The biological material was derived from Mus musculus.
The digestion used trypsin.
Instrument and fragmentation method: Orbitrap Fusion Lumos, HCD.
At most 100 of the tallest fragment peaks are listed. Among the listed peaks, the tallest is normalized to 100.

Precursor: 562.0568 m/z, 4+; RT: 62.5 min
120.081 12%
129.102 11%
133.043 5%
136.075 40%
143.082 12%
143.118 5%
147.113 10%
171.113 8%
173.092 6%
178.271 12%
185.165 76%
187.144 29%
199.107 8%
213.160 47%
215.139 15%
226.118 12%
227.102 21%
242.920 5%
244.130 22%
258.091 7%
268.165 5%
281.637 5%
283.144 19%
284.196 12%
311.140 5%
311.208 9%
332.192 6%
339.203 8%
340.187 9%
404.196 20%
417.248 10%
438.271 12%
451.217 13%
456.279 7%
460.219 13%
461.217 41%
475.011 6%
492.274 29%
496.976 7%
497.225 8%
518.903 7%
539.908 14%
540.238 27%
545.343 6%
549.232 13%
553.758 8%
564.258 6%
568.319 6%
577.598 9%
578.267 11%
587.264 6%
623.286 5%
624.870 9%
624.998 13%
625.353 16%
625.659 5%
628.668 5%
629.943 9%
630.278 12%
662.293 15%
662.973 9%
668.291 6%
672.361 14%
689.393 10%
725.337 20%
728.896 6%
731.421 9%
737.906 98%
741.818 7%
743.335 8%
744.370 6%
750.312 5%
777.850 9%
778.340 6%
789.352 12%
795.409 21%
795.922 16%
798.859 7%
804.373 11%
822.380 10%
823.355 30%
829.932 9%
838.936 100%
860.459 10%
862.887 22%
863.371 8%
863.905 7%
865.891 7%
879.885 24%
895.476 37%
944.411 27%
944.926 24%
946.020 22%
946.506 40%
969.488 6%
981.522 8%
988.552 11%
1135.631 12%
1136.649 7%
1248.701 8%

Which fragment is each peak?
y1 = 147.113, y4 = 417.248, y5 = 545.343, y6 = 731.421, y7 = 860.459, y8 = 988.552, y9 = 1135.631, y9++ = 568.319, y10 = 1248.701, y10++ = 624.870, y11++ = 689.393, y12++ = 737.906, y12+++ = 492.274, y13++ = 795.409, y14++ = 838.936, y15++ = 895.476, y16++ = 946.020, y17++ = 981.522, b2 = 213.160, b3 = 284.196, b5 = 456.279, y1-H2O = 129.102, y12-H2O++ = 728.896, y14-H2O++ = 829.932, b5-H2O = 438.271, a2 = 185.165, internal-AAT-H2O = 226.118, internal-AAT = 244.130, internal-PEL = 340.187, imm(F) = 120.081

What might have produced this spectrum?
- IVAATLSDPELFKEWKGNVK - 90%

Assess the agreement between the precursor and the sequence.
m/z calculated: 562.0611. Resulting error: -7.7 ppm.

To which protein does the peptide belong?
Aspartate aminotransferase, cytoplasmic (Got1, P05201), residues 306 to 325.

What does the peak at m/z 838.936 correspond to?
Ion y14++ is the peak at m/z 838.936: the last 14 residues (SDPELFKEWKGNVK), charge 2+.